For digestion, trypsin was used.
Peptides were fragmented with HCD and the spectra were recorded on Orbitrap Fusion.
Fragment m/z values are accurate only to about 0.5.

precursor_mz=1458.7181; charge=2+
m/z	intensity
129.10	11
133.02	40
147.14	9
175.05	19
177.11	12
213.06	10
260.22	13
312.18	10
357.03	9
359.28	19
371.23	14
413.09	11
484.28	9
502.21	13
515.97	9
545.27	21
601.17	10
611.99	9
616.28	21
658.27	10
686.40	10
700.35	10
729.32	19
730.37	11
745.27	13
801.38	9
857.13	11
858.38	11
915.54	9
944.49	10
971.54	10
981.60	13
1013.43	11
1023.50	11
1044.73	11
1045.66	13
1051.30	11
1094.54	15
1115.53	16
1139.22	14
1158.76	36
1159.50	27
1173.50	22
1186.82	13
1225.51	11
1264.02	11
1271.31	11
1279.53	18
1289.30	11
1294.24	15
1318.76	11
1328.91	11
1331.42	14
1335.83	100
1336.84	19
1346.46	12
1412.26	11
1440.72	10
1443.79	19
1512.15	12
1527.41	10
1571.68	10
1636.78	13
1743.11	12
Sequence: MDPTRGQSAAEWLQTAEEADIAWVLK - 99%
Modifications: none; Chemical formula: C128H198N34O42S; Monoisotopic mass: 2915.4124 Da; Mass error: +3.2 ppm; Explained intensity: 41%; Bonds covered: 15 of 25; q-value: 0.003; Order taken from the database: M1-D2, P3-R5, Q7-A9, A10-L13, T15-A16, A19-D20
Peak identities: 147.14 y1; 260.22 y2; 359.28 y3; 545.27 y4; 616.28 y5; 729.32 y6; 915.54 y8; 1044.73 y9; 1173.50 y10; 1158.76 y21^2+; 1335.83 y24^2+; 601.17 b5; 658.27 b6; 944.49 b9; 1443.79 b13; 1571.68 b14; 1094.54 b20^2+; 1279.53 b23^2+; 129.10 y1-18; 730.37 y6 isotope